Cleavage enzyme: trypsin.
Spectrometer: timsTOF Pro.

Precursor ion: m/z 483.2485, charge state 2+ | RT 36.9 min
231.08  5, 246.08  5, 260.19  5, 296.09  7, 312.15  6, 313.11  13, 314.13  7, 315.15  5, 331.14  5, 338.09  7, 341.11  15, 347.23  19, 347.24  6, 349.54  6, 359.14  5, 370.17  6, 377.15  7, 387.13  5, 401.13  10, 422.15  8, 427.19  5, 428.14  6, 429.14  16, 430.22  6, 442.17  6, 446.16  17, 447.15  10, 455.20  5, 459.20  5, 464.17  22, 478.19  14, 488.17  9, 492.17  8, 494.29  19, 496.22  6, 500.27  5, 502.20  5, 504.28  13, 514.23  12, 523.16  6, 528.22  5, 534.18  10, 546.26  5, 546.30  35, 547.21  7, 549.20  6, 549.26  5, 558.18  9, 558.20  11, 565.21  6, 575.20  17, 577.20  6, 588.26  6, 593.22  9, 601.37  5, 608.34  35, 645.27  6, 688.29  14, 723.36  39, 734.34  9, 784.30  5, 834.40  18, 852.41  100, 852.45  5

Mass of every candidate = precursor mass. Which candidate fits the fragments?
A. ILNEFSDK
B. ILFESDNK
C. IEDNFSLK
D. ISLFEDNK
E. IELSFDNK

C, sequence IEDNFSLK. The number of matched b and y ions is 2 for A, 2 for B, 6 for C, 1 for D and 2 for E.

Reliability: 0.99
What each peak is: 260.19: y2 | 347.23: y3 | 377.15: int DNF | 464.17: int DNFS | 494.29: y4 | 608.34: y5 | 688.29: b6-H2O | 723.36: y6 | 834.40: y7-H2O | 852.41: y7